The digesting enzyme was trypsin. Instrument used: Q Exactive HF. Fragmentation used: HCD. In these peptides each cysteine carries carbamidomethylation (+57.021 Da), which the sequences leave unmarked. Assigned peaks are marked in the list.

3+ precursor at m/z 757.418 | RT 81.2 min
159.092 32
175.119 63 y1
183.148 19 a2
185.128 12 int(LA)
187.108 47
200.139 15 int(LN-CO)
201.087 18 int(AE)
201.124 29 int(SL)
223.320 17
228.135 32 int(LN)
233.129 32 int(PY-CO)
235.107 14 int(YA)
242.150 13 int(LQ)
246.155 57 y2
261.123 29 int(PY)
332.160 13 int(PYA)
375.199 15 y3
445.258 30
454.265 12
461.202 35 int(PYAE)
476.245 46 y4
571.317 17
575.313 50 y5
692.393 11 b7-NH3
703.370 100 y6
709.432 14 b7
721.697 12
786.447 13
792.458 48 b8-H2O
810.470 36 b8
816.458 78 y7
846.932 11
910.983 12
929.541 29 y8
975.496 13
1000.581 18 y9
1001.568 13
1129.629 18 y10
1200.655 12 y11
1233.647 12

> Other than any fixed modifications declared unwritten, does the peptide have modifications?
Nope.

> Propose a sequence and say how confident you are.
PLLNSLATPYAEALLQVTEAR
P(correct): 0.99

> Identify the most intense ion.
The annotation at m/z 703.370 is y6, which stands for the last 6 residues (QVTEAR), charge 1+.

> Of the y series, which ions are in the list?
y1, y2, y3, y4, y5, y6, y7, y8, y9, y10 and y11.

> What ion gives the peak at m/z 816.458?
The m/z 816.458 peak is y7, meaning the last 7 residues (LQVTEAR), charge 1+.

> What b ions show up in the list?
b7 and b8.